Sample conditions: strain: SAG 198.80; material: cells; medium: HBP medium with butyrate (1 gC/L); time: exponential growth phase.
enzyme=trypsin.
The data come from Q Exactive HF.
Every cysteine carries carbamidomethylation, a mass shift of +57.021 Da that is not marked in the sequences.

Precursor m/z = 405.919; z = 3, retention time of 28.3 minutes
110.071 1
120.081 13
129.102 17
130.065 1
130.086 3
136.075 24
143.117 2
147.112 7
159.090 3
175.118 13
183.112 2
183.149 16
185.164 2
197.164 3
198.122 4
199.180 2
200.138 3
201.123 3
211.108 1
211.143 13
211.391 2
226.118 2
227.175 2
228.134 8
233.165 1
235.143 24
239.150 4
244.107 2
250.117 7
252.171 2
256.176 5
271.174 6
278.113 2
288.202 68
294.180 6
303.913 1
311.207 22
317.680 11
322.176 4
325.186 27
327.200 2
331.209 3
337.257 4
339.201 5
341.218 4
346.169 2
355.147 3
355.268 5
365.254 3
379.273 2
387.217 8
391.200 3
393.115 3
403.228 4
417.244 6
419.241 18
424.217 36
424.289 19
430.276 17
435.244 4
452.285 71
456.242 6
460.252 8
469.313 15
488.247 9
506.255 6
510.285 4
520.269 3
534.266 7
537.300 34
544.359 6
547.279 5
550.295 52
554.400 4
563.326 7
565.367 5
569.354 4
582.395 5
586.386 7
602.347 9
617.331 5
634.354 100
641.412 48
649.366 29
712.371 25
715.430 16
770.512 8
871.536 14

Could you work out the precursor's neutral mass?
1214.735 Da, obtained as 3 × (m/z − 1.00728).

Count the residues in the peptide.
10 amino acid residues.

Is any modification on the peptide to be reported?
Nope.

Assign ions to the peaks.
y1 (147.112), y3 (424.217), y4 (537.300), y5 (634.354), y5^2 (317.680), b3 (355.268), b4 (469.313), b5 (582.395), y1-18 (129.102), y1-17 (130.086), y4-17 (520.269), y5-17 (617.331), b3-18 (337.257), b4-17 (452.285), b5-17 (565.367), a5 (554.400), internal NIP (325.186), internal LLN (341.218), internal PLNY (488.247), imm(Y) (136.075)

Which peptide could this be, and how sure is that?
KLLNIPLNYK
Confidence: 99%

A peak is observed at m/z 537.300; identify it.
Peak at m/z 537.300, assigned y4: the last 4 residues (LNYK), charge 1+.